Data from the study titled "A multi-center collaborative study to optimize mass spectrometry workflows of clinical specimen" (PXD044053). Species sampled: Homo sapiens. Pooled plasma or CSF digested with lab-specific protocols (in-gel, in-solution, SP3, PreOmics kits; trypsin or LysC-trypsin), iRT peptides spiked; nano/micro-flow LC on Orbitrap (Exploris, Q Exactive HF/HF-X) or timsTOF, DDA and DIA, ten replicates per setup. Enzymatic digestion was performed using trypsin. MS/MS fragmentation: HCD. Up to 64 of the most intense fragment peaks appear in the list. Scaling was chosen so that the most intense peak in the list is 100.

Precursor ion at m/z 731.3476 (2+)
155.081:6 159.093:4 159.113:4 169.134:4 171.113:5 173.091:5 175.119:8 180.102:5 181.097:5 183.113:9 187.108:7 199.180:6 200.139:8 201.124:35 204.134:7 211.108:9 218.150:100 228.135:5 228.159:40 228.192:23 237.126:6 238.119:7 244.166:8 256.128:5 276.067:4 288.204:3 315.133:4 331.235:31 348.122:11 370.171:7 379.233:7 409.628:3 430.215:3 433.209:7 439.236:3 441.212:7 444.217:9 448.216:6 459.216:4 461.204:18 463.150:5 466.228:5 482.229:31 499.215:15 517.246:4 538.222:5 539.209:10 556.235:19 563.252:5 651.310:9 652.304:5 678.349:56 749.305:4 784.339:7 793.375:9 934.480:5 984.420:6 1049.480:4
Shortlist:
1. EVGPTNADPVC[Trioxidation]LAK	toss-up
Neutral mass: 1460.681 Da
Peak identities:
| m/z | ion |
|---|---|
| 218.150 | y2 |
| 331.235 | y3 |
| 482.229 | y4 |
| 678.349 | y6 |
| 793.375 | y7 |
| 784.339 | b8 |
| 200.139 | y2-H2O |
| 211.108 | b2-H2O |
| 466.228 | b5-H2O |
| 651.310 | b7-H2O |
| 201.124 | a2 |
| 155.081 | int GP |
| 238.119 | int GPT-H2O |
| 256.128 | int GPT |
| 348.122 | int PVC[Trioxidation] |
| 370.171 | int GPTN |
| 461.204 | int PVC[Trioxidation]L |
| 463.150 | int DPVC[Trioxidation] |
| 499.215 | int PTNAD |